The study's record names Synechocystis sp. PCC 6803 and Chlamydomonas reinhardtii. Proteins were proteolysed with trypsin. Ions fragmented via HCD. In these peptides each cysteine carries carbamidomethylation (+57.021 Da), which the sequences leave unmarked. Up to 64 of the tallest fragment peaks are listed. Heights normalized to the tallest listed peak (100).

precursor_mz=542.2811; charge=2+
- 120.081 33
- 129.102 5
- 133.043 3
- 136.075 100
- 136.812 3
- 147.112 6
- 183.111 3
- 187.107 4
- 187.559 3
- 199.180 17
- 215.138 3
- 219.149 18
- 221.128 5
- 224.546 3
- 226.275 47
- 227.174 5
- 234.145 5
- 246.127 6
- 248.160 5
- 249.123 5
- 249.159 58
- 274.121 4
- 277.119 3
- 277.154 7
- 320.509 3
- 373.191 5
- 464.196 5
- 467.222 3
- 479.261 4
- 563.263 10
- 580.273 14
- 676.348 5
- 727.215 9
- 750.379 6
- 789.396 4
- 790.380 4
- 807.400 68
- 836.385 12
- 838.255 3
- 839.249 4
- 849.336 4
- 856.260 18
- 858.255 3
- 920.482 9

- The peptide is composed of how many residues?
  Peptide length = 10 residues.

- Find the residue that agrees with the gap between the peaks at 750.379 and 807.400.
  The difference is 57.021, which corresponds to glycine (G), residue mass 57.021.

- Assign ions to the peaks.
  y1 147.112; y2 248.160; y5 580.273; y7 750.379; y8 807.400; y9 920.482; b2 277.154; y1-18 129.102; y8-18 789.396; y8-17 790.380; a2 249.159; Imm-Y 136.075

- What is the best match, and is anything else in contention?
  YLGGISNMTK
Assignment confidence: 99%

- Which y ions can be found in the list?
  y1, y2, y5, y7, y8 and y9.

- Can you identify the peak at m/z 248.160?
  The signal at m/z 248.160 corresponds to y2, namely the last 2 residues (TK), charge 1+.